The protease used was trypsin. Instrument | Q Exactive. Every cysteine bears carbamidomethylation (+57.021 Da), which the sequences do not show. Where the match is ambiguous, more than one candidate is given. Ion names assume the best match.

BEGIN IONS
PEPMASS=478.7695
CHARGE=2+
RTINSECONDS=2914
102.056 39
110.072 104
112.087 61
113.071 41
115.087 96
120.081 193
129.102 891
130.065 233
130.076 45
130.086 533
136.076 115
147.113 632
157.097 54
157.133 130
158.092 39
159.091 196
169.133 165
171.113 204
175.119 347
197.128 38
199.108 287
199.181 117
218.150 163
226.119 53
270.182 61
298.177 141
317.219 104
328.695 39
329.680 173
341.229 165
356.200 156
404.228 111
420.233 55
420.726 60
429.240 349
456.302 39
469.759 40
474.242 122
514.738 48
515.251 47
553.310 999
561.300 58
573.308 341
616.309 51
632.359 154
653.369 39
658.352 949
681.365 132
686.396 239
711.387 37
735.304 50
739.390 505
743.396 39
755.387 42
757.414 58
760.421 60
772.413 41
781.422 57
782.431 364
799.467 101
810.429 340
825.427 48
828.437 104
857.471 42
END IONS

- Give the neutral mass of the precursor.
  955.524 Da; that is (m/z − 1.00728) times 2.

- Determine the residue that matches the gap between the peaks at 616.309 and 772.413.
  The spacing of 156.104 matches arginine (R), whose residue mass is 156.101.

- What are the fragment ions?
  147.11 [y1 +K]; 218.15 [y2 +A]; 404.23 [y3 +W]; 616.31 [y5 +PD]; 772.41 [y6 +R]; 341.23 [b3 +ALR]; 553.31 [b5 +PD]; 739.39 [b6 +W]; 810.43 [b7 +A]; 129.10 [y1-H2O]; 130.09 [y1-NH3]; 755.39 [y6-NH3]; 157.13 [a2]; 782.43 [a7]; 469.76 [precursor-H2O²⁺]; 112.09 [imm(R-NH3)]; 159.09 [imm(W)]

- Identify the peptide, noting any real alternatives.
  ALRPDWAK (98%)

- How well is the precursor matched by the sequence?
  Against the calculated m/z of 478.7693, the error is +0.5 ppm.

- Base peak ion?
  The ion b5 accounts for m/z 553.310: the first 5 residues (ALRPD), charge 1+.